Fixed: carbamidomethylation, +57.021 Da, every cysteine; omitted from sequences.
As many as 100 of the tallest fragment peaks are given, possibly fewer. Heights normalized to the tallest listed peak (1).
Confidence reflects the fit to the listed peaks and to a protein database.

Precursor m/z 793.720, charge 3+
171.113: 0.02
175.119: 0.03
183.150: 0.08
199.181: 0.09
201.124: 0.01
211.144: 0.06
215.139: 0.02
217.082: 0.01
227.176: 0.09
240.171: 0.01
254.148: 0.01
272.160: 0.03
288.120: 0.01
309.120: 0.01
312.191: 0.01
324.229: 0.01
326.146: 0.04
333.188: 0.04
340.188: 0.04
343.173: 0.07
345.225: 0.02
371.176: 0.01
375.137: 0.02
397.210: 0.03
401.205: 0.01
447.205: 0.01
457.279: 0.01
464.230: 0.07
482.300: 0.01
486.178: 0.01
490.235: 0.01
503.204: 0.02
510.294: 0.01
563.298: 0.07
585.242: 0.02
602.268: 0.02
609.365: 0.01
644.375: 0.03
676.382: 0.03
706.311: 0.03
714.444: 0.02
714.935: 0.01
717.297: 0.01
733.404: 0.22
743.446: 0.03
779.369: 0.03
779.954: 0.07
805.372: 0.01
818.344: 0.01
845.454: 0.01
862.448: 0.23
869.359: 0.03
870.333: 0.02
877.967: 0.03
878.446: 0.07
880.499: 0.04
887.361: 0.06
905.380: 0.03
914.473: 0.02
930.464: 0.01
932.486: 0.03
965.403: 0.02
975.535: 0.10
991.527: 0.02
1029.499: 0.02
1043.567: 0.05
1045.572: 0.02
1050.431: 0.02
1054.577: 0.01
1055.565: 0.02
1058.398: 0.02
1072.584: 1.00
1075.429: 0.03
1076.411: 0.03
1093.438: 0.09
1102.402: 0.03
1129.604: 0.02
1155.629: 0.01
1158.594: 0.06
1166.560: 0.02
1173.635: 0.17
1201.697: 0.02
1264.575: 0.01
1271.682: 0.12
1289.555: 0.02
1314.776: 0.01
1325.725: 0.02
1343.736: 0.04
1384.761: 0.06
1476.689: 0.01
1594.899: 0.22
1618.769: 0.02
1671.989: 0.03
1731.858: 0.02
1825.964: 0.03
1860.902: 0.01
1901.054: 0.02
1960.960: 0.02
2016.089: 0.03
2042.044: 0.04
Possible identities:
#1 NGK[+43.0058]CVDTSMGLTPLEGLVMGTR 0.70
#2 [+43.0058]-NGKCVDTSMGLTPLEGLVMGTR 0.20
Localization is not certain.
Protein's organism: Enterobacter cloacae
Ion assignments, assuming the first:
  1072.584 y10
  862.448 y8
  733.404 y7
  1173.635 y11
  975.535 y9
  1093.438 b10
  183.150 int. PL-CO
  563.298 y5
  343.173 b3
  464.230 y4
  887.361 b8-H2O
  211.144 int. PL
  340.188 int. PLE
  1343.736 y13
  333.188 y3
  326.146 b3-NH3
  676.382 y6
  175.119 y1
  1076.411 b10-NH3
  905.380 b8
  1075.429 b10-H2O
  272.160 int. GLT
  397.210 int. PLEG
  1325.725 y13-H2O
  1289.555 b12-H2O
  602.268 b5
  1055.565 y10-NH3
  585.242 b5-NH3
  503.204 b4
  375.137 int. CVD
  171.113 int. GL
  215.139 int. LT
  1054.577 y10-H2O
  717.297 b6
  1155.629 y11-H2O
  930.464 y18-NH3^2
  486.178 b4-NH3
  609.365 int. PLEGLV
  217.082 int. DT
  312.191 int. LTP
  510.294 int. PLEGL
  818.344 b7
  447.205 y4-NH3
  254.148 int. GLT-H2O

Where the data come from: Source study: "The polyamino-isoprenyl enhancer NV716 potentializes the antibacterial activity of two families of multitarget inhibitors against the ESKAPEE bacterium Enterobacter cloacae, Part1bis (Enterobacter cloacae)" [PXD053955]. The sample derives from Enterobacter cloacae. Conditions of this sample: strain: ATCC 23355; material: cell lysate; extract: streptavidin enrichment of click-labelled proteins. The sample was digested using trypsin. The data come from Q Exactive Plus. Fragment peaks have been charge-reduced to 1+ wherever their charge could be determined.